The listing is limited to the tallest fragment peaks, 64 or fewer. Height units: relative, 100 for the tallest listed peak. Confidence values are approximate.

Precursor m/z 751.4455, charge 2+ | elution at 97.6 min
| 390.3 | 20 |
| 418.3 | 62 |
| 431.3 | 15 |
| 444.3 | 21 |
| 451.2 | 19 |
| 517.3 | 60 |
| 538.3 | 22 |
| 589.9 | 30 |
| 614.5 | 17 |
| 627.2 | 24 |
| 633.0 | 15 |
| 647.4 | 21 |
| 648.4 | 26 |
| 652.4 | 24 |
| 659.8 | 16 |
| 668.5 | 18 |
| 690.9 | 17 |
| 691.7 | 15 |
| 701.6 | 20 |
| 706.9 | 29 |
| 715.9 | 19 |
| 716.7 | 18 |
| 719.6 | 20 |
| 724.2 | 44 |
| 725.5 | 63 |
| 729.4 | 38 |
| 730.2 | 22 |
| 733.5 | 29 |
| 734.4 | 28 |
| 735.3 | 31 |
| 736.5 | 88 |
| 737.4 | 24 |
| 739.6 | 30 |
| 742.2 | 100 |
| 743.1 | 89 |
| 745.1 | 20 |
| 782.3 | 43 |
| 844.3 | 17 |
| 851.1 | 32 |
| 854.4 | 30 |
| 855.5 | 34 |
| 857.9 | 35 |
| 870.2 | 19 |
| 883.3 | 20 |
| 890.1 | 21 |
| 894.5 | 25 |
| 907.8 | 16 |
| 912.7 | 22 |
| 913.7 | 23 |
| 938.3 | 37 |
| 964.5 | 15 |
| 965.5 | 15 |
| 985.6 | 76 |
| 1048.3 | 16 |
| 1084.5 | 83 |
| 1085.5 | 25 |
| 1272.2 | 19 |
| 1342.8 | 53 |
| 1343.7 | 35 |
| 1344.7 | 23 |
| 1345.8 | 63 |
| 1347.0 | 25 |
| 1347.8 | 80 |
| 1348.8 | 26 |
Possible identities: {"(tmtpro)-LVMTTNSK(tmtpro)": "98%"}
Modified residues: a TMTpro tag on the N-terminus and a TMTpro tag on K8 | Precursor mass error: -4.4 ppm | Bonds covered: 6 of 7 | Measured neutral mass: 1500.876 Da | Residues whose order the peaks leave open: none
Ion assignments: 742.2 [parent-H2O++] | 1084.5 [y7] | 985.6 [y6] | 418.3 [b1] | 517.3 [b2] | 854.4 [y5] | 648.4 [b3] | 1085.5 [y7 isotope] | 652.4 [y3] | 538.3 [y2] | 390.3 [a1] | 451.2 [y1] | 964.5 [b6]

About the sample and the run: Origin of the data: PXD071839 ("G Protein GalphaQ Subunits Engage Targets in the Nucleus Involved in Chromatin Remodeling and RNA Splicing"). Sample: Homo sapiens. The proteins were cleaved with trypsin. Data were collected with CID fragmentation on Orbitrap Fusion. Low-resolution MS/MS; allow 0.5 m/z on fragment masses.